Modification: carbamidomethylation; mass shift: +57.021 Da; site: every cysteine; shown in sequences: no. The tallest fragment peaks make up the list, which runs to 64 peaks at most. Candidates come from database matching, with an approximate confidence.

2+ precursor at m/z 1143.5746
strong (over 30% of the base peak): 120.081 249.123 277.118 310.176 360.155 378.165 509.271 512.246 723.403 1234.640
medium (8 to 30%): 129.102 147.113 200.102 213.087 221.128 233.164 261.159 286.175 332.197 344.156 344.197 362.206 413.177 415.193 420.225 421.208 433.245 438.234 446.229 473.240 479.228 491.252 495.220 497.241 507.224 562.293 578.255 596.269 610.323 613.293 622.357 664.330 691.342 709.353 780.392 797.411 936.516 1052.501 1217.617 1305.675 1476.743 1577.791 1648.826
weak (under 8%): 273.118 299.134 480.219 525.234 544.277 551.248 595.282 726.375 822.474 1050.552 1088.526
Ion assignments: imm(F) at 120.081, y1-H2O at 129.102, y1 at 147.113, int(AQ) at 200.102, int(FL-CO) at 233.164, a2 at 249.123, int(FL) at 261.159, int(TGN) at 273.118, b2 at 277.118, int(LAT) at 286.175, int(PSN) at 299.134, y2 at 310.176, int(FLA) at 332.197, int(ATGN) at 344.156, int(TFL-H2O) at 344.197, b3-H2O at 360.155, int(TFL) at 362.206, b3 at 378.165, int(PSNN) at 413.177, int(SNNV) at 415.193, y3-H2O at 420.225, y3-NH3 at 421.208, int(TFLA) at 433.245, y3 at 438.234, int(ETFL) at 491.252, a4 at 497.241, b4-H2O at 507.224, y4 at 509.271, int(PSNNV) at 512.246, b4 at 525.234, int(PSNNVT) at 613.293, y5 at 622.357, b6-H2O at 691.342, b6 at 709.353, y6 at 723.403, y15-H2O++ at 780.392, y7 at 822.474, y8 at 936.516, y9 at 1050.552, b10 at 1052.501, y11-NH3 at 1217.617, y11 at 1234.640, y12 at 1305.675, y14 at 1476.743, y15 at 1577.791, y16 at 1648.826
Sequence: FETFLATGNAPSNNVTLAQYK [99%]
Chemical formula: C103H156N26O33
Calculated monoisotopic mass: 2285.1328 Da
Bond coverage: 17 of 20
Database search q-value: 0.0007
Source protein: DNA-directed RNA polymerase subunit beta (LOC118270423, A0A9R0DVK6)
Measured neutral mass: 2285.135 Da

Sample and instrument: The study's record names Spodoptera frugiperda and Trichoplusia ni. Experimental condition: strain: Sf21; material: cells; extract: tryptic peptides, high pH reversed-phase prefractionated; method: MaxQuant Andromeda peak list, HCD FTMS. Cleaved with trypsin. Processing: isotope clusters collapsed and converted to charge 1; other peaks left as measured.